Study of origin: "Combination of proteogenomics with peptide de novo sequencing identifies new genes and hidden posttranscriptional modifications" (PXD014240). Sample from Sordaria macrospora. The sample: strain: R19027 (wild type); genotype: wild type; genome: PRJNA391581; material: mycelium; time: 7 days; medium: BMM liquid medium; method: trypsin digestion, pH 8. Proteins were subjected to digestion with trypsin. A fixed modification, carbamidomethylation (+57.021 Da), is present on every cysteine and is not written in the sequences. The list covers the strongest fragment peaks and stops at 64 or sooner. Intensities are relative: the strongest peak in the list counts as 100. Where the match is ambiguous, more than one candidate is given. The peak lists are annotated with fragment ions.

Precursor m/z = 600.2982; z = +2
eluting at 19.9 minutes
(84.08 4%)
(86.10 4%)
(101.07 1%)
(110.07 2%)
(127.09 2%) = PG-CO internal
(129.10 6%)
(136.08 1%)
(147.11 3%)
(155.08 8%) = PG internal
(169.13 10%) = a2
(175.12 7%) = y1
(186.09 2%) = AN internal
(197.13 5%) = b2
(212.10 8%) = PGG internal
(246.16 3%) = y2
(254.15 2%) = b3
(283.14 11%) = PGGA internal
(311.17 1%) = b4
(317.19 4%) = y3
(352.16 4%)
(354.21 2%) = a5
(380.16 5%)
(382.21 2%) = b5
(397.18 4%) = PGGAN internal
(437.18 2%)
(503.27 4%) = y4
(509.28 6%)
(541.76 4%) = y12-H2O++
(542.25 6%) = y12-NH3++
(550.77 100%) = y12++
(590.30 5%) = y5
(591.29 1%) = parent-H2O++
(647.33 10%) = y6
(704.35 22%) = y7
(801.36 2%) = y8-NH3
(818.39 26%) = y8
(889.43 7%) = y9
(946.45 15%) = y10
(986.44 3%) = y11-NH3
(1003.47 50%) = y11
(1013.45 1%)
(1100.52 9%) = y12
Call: VPGGANGGSWAAR (prob. 99%)
Calculated monoisotopic mass: 1198.5843 Da
Backbone bonds with an ion: 12 of 12
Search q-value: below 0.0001
Measured neutral mass: 1198.582 Da